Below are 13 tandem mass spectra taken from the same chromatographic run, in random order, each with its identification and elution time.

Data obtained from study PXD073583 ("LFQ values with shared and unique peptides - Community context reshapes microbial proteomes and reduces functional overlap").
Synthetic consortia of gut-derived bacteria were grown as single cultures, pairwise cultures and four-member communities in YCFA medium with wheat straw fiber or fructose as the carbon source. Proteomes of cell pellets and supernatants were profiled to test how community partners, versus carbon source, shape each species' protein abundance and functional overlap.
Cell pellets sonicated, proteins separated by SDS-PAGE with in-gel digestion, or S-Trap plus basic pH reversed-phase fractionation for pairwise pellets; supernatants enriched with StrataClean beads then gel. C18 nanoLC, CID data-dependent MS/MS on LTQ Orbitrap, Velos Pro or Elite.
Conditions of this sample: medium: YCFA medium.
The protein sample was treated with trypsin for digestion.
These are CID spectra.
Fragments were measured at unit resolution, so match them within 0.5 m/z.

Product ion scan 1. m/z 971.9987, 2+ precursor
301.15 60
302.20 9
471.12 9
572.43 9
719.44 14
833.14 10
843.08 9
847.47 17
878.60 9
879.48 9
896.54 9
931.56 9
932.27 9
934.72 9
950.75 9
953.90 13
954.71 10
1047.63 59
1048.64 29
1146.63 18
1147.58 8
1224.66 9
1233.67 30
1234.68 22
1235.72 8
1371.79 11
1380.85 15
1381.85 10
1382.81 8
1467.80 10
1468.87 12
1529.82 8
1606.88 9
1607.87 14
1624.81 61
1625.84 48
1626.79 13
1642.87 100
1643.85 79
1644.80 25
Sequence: FLSQSFSVAEQFTGIPGK
Probability correct: 0.99
Also possible: nothing close
Interpreted peaks: {"301.15": "y3", "572.43": "y6", "719.44": "y7", "833.14": "y16-18(2+)", "847.47": "y8", "878.60": "b8-18", "879.48": "b8-17", "896.54": "b8", "1047.63": "y10", "1048.64": "y10 isotope", "1146.63": "y11", "1147.58": "y11 isotope", "1224.66": "b11", "1233.67": "y12", "1234.68": "y12 isotope", "1371.79": "b12", "1380.85": "y13", "1381.85": "y13 isotope", "1467.80": "y14", "1529.82": "b14", "1624.81": "b15-18", "1625.84": "b15-18 isotope", "1642.87": "b15", "1643.85": "b15 isotope"}
RT (min): 71.8

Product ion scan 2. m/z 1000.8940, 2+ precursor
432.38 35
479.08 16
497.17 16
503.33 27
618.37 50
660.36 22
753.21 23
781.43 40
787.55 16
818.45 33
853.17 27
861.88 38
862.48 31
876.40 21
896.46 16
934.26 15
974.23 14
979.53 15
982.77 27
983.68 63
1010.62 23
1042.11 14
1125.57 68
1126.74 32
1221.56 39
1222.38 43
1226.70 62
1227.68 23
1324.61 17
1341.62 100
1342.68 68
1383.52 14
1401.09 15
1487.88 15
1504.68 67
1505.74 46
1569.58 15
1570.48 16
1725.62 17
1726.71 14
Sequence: DYSMYDTDNDYDAGVTR
Probability correct: 0.99
Also possible: nothing close
Interpreted peaks: {"432.38": "y4", "479.08": "b4-18", "497.17": "b4", "503.33": "y5", "618.37": "y6", "660.36": "b5", "753.21": "y13(2+)", "781.43": "y7", "818.45": "y14(2+)", "861.88": "y15(2+)", "876.40": "b7", "896.46": "y8", "1010.62": "y9", "1125.57": "y10", "1126.74": "y10 isotope", "1226.70": "y11", "1227.68": "y11 isotope", "1324.61": "y12-17", "1341.62": "y12", "1342.68": "y12 isotope", "1383.52": "b11", "1504.68": "y13", "1505.74": "y13 isotope", "1569.58": "b13", "1570.48": "b13 isotope", "1725.62": "b15", "1726.71": "b15 isotope"}
RT (min): 55.0

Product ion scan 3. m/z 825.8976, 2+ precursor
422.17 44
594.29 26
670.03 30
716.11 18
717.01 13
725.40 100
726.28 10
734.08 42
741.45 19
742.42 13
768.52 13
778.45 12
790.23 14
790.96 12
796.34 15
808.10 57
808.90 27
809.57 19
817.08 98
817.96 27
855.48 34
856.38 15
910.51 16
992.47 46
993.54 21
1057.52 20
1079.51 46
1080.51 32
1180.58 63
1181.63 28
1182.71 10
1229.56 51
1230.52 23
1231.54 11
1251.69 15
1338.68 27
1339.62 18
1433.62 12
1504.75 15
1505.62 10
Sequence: ALQSATSHNFGDGFAK
Probability correct: 0.99
Also possible: nothing close
Interpreted peaks: {"422.17": "y4", "594.29": "y6", "670.03": "y13(2+)", "734.08": "y14(2+)", "741.45": "y7", "778.45": "b8-18", "796.34": "b8", "817.08": "precursor-18(2+)", "855.48": "y8", "856.38": "y8 isotope", "910.51": "b9", "992.47": "y9", "993.54": "y9 isotope", "1057.52": "b10", "1079.51": "y10", "1080.51": "y10 isotope", "1180.58": "y11", "1181.63": "y11 isotope", "1229.56": "b12", "1230.52": "b12 isotope", "1251.69": "y12", "1338.68": "y13", "1339.62": "y13 isotope", "1433.62": "b14", "1504.75": "b15", "1505.62": "b15 isotope"}
RT (min): 36.2

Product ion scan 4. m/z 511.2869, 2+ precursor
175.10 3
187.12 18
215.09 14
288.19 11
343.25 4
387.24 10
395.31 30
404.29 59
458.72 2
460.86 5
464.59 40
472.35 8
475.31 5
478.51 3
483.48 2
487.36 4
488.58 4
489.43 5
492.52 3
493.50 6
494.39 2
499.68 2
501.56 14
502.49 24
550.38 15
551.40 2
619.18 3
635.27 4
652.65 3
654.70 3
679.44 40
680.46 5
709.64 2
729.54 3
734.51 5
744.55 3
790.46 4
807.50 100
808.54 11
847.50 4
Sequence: TLQEYVLR
Probability correct: 0.99
Also possible: nothing close
Interpreted peaks: {"175.10": "y1", "187.12": "a2", "215.09": "b2", "288.19": "y2", "343.25": "b3", "387.24": "y3", "395.31": "y6-18(2+)", "404.29": "y6(2+)", "460.86": "y7(2+)", "472.35": "b4", "502.49": "precursor-18(2+)", "550.38": "y4", "551.40": "y4 isotope", "635.27": "b5", "679.44": "y5", "680.46": "y5 isotope", "734.51": "b6", "790.46": "y6-17", "807.50": "y6", "808.54": "y6 isotope", "847.50": "b7"}
RT (min): 43.2

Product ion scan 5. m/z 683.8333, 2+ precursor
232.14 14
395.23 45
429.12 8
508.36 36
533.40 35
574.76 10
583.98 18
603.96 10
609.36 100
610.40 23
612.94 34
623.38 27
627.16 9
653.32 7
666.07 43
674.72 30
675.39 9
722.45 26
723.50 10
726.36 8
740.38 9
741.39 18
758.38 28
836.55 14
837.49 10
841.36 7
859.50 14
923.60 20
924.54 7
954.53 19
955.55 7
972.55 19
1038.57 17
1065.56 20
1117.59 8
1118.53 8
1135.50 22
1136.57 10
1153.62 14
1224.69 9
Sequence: AAADDSNITLYGR
Probability correct: 0.99
Also possible: nothing close
Interpreted peaks: {"232.14": "y2", "395.23": "y3", "508.36": "y4", "603.96": "y11-18(2+)", "609.36": "y5", "610.40": "y5 isotope", "612.94": "y11(2+)", "674.72": "precursor-18(2+)", "722.45": "y6", "723.50": "y6 isotope", "740.38": "b8-18", "741.39": "b8-17", "758.38": "b8", "836.55": "y7", "841.36": "b9-18", "859.50": "b9", "923.60": "y8", "924.54": "y8 isotope", "954.53": "b10-18", "972.55": "b10", "1038.57": "y9", "1117.59": "b11-18", "1118.53": "b11-17", "1135.50": "b11", "1153.62": "y10", "1224.69": "y11"}
RT (min): 41.0

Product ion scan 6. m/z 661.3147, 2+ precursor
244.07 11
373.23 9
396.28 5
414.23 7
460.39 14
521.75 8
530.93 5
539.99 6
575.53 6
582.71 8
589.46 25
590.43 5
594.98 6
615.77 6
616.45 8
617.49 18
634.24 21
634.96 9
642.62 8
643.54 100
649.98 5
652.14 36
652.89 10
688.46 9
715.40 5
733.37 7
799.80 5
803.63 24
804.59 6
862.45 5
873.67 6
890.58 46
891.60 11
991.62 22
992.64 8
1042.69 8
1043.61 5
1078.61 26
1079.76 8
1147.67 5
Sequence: DGASTSDVETALR
Probability correct: 0.99
Also possible: nothing close
Interpreted peaks: {"244.07": "b3", "414.23": "b5-18", "460.39": "y4", "530.93": "y10-18(2+)", "539.99": "y10(2+)", "575.53": "y11(2+)", "589.46": "y5", "590.43": "y5 isotope", "594.98": "y12-18(2+)", "634.24": "b7", "652.14": "precursor-18(2+)", "688.46": "y6", "715.40": "b8-18", "733.37": "b8", "803.63": "y7", "804.59": "y7 isotope", "862.45": "b9", "890.58": "y8", "891.60": "y8 isotope", "991.62": "y9", "992.64": "y9 isotope", "1078.61": "y10", "1079.76": "y10 isotope", "1147.67": "b12"}
RT (min): 40.2

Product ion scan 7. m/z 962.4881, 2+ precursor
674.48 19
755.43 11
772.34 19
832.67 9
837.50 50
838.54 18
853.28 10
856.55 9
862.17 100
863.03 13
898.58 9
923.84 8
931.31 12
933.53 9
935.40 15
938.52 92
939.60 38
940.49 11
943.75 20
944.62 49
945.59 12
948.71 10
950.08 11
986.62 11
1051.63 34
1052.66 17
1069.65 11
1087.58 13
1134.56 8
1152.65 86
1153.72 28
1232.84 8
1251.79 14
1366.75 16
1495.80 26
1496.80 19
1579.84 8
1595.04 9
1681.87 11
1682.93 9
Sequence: NQSVEDVTLTYTDIVAR
Probability correct: 0.99
Also possible: nothing close
Interpreted peaks: {"674.48": "y6", "755.43": "b7-17", "772.34": "b7", "837.50": "y7", "838.54": "y7 isotope", "938.52": "y8", "939.60": "y8 isotope", "986.62": "b9", "1051.63": "y9", "1052.66": "y9 isotope", "1069.65": "b10-18", "1087.58": "b10", "1152.65": "y10", "1153.72": "y10 isotope", "1251.79": "y11", "1366.75": "y12", "1495.80": "y13", "1496.80": "y13 isotope", "1579.84": "b14", "1681.87": "y15", "1682.93": "y15 isotope"}
RT (min): 66.0

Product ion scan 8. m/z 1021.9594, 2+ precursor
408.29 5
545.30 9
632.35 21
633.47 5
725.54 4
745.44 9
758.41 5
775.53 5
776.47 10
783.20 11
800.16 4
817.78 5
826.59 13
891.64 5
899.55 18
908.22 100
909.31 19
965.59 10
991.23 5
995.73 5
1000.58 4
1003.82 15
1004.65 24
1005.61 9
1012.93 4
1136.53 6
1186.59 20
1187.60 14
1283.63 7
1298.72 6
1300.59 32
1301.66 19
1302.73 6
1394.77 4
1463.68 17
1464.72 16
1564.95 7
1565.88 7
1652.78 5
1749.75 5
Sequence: IDYSTYNYDYLSHNFK
Probability correct: 0.99
Also possible: nothing close
Interpreted peaks: {"408.29": "y3", "545.30": "y4", "632.35": "y5", "633.47": "y5 isotope", "725.54": "b6-18", "745.44": "y6", "783.20": "y12(2+)", "826.59": "y13(2+)", "908.22": "y14(2+)", "965.59": "y15(2+)", "1012.93": "precursor-18(2+)", "1186.59": "y9", "1187.60": "y9 isotope", "1283.63": "y10-17", "1298.72": "b10", "1300.59": "y10", "1301.66": "y10 isotope", "1463.68": "y11", "1464.72": "y11 isotope", "1749.75": "b14"}
RT (min): 60.9

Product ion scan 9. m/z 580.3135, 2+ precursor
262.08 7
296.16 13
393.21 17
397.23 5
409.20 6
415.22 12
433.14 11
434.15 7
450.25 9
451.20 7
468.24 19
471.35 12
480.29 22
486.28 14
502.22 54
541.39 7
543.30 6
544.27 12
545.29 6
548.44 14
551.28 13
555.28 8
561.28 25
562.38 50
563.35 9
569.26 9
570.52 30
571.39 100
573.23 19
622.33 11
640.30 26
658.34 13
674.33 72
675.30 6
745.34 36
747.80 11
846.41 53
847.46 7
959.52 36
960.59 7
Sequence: VTITATAPEEK
Probability correct: 0.99
Also possible: nothing close
Interpreted peaks: {"296.16": "b3-18", "397.23": "b4-18", "415.22": "b4", "468.24": "b5-18", "471.35": "y9-18(2+)", "480.29": "y9(2+)", "486.28": "b5", "502.22": "y4", "555.28": "y5-18", "569.26": "b6-18", "571.39": "precursor-18(2+)", "573.23": "y5", "640.30": "b7-18", "658.34": "b7", "674.33": "y6", "675.30": "y6 isotope", "745.34": "y7", "846.41": "y8", "847.46": "y8 isotope", "959.52": "y9", "960.59": "y9 isotope"}
RT (min): 28.3

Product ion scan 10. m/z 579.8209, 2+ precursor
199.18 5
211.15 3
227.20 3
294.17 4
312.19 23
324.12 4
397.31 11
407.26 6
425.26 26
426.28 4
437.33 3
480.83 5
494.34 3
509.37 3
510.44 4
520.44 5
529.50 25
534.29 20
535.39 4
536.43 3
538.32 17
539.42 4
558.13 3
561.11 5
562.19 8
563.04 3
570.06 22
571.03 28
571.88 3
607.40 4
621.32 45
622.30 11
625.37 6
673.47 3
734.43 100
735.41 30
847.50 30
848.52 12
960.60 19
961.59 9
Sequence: TPLIISGQSDK
Probability correct: 0.99
Also possible: nothing close
Interpreted peaks: {"199.18": "b2", "294.17": "b3-18", "312.19": "b3", "397.31": "a4", "407.26": "b4-18", "425.26": "b4", "426.28": "b4 isotope", "480.83": "y9(2+)", "510.44": "a5", "529.50": "y10(2+)", "534.29": "y5", "535.39": "y5 isotope", "538.32": "b5", "539.42": "b5 isotope", "571.03": "precursor-18(2+)", "607.40": "b6-18", "621.32": "y6", "622.30": "y6 isotope", "625.37": "b6", "734.43": "y7", "735.41": "y7 isotope", "847.50": "y8", "848.52": "y8 isotope", "960.60": "y9", "961.59": "y9 isotope"}
RT (min): 35.0

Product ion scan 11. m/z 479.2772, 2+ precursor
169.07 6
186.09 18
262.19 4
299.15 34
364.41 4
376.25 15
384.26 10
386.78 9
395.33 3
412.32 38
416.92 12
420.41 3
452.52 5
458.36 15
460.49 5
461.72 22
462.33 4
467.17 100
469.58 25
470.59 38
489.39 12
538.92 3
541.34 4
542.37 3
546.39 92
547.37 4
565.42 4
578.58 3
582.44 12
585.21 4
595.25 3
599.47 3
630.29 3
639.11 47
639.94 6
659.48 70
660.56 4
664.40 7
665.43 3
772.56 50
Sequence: GQLIGINSR
Probability correct: 0.99
Also possible: nothing close
Interpreted peaks: {"169.07": "b2-17", "186.09": "b2", "262.19": "y2", "299.15": "b3", "376.25": "y3", "384.26": "a4", "386.78": "y7(2+)", "395.33": "b4-17", "412.32": "b4", "470.59": "precursor-18(2+)", "489.39": "y4", "546.39": "y5", "547.37": "y5 isotope", "565.42": "b6-17", "582.44": "b6", "659.48": "y6", "660.56": "y6 isotope", "772.56": "y7"}
RT (min): 33.3

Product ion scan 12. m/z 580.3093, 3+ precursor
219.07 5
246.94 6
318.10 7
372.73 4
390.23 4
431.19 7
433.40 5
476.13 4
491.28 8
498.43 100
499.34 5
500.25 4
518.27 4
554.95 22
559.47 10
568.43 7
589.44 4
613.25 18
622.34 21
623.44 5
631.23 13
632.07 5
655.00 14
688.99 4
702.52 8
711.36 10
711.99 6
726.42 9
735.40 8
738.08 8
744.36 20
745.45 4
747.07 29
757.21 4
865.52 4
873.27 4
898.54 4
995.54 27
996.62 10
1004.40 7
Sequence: DMALSILPYLMTTAAK
Probability correct: 0.99
Also possible: nothing close
Interpreted peaks: {"219.07": "a2", "246.94": "b2", "318.10": "b3", "390.23": "y4", "431.19": "b4", "491.28": "y5", "498.43": "y9(2+)", "518.27": "b5", "554.95": "y10(2+)", "559.47": "b10(2+)", "613.25": "b6-18", "622.34": "y6", "623.44": "y6 isotope", "631.23": "b6", "632.07": "b6 isotope", "655.00": "y12(2+)", "702.52": "y13-18(2+)", "711.36": "y13(2+)", "726.42": "b7-18", "735.40": "y7", "738.08": "y14-18(2+)", "744.36": "b7", "745.45": "b7 isotope", "747.07": "y14(2+)", "898.54": "y8", "995.54": "y9", "996.62": "y9 isotope", "1004.40": "b9"}
RT (min): 79.2

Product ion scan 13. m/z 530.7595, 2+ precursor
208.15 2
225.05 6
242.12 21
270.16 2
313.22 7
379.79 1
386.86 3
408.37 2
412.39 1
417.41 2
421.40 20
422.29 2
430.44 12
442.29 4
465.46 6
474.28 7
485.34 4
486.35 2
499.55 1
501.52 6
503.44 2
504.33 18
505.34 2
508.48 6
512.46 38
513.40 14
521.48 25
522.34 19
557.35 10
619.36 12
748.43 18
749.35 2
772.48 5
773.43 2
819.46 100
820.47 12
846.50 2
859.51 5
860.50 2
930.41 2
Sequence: LQAEDPTMR
Probability correct: 0.99
Also possible: nothing close
Interpreted peaks: {"225.05": "b2-17", "242.12": "b2", "313.22": "b3", "442.29": "b4", "465.46": "y8-18(2+)", "474.28": "y8(2+)", "504.33": "y4", "505.34": "y4 isotope", "557.35": "b5", "619.36": "y5", "748.43": "y6", "749.35": "y6 isotope", "819.46": "y7", "820.47": "y7 isotope"}
RT (min): 26.0